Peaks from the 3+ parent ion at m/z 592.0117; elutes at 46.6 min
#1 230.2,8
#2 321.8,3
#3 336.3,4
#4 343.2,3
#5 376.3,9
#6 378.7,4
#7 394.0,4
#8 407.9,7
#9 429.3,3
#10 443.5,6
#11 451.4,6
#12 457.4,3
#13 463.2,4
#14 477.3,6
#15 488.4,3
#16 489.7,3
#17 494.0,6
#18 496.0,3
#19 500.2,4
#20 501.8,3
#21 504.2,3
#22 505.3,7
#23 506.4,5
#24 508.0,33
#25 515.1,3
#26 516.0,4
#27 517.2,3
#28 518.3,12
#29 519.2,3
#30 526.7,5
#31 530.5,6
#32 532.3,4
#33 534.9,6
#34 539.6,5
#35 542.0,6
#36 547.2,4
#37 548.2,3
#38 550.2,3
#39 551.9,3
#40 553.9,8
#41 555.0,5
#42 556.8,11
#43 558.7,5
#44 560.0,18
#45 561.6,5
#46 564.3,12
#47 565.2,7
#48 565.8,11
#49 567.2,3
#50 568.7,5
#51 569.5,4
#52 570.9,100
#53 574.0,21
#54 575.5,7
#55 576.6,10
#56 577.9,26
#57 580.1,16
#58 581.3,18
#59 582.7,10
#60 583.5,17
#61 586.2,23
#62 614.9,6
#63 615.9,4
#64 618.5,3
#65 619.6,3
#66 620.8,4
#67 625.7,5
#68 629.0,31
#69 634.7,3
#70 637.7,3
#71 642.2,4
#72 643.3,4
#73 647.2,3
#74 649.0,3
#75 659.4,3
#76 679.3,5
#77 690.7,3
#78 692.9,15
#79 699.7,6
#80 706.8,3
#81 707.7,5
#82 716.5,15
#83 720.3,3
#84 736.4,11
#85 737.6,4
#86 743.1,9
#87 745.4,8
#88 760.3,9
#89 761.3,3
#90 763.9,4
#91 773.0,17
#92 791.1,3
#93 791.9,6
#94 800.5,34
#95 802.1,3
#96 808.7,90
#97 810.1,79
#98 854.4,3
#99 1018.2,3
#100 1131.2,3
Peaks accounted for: 343.2 = b1, 429.3 = a2, 457.4 = b2, 508.0 = b5++, 518.3 = y4, 519.2 = y4 isotope, 564.3 = b6++, 586.2 = prec-H2O+++, 629.0 = b7++, 647.2 = y5, 692.9 = b8++, 716.5 = y10++, 736.4 = b9++, 760.3 = y6, 761.3 = y6 isotope, 800.5 = b10++
Call: [TMT6plex]-LNK[TMT6plex]AEIEQSQR
Match confidence: 99%
Modifications: a TMT 6/10/11-plex tag on the N-terminus and a TMT 6/10/11-plex tag on K3; Molecular formula: C70[13C]8H134N20[15N]2O24; Precursor error: -1.0 ppm; Share of listed intensity explained: 22%; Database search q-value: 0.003; Protein match: Ras-related protein Rab-28 (RAB28, P51157); Species: Homo sapiens; Order taken from the database: K3-E5

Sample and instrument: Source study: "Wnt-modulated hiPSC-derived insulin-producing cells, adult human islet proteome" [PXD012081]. Taxon: Homo sapiens. The sample: run type: fraction series; material: hiPSC-derived pancreatic endocrine cells and adult pancreatic islets (mixed in TMT pool); extract: basic pH reversed-phase peptide fraction. The proteins were cleaved with trypsin. Which instrument and fragmentation? Orbitrap Fusion and CID. MS2 resolution: low (0.5 m/z tolerance).